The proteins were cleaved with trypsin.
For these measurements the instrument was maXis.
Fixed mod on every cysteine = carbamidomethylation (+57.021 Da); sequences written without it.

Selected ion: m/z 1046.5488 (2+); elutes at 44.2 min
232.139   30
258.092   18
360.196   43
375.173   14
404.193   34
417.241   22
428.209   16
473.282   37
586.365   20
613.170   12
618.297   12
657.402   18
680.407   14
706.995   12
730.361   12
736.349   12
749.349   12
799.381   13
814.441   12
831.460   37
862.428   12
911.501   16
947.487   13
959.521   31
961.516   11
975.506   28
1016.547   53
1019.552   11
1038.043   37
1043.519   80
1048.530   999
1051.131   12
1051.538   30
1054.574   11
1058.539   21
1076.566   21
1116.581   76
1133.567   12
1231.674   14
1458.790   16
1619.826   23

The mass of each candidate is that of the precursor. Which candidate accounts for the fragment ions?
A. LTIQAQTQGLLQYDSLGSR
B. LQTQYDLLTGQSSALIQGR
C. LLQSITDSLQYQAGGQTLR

Candidate B.

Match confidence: probable
Fragment ions: 232.14 (y_2), 360.20 (y_3), 473.28 (y_4), 586.37 (y_5), 657.40 (y_6), 749.35 (b_6), 814.44 (y_8-NH3), 831.46 (y_8), 862.43 (b_7), 959.52 (y_9), 975.51 (b_8), 1016.55 (y_10), 1038.04 (precursor-NH3²⁺), 1058.54 (b_9-H2O), 1076.57 (b_9), 1133.57 (b_10), 1458.79 (y_14), 1619.83 (b_15)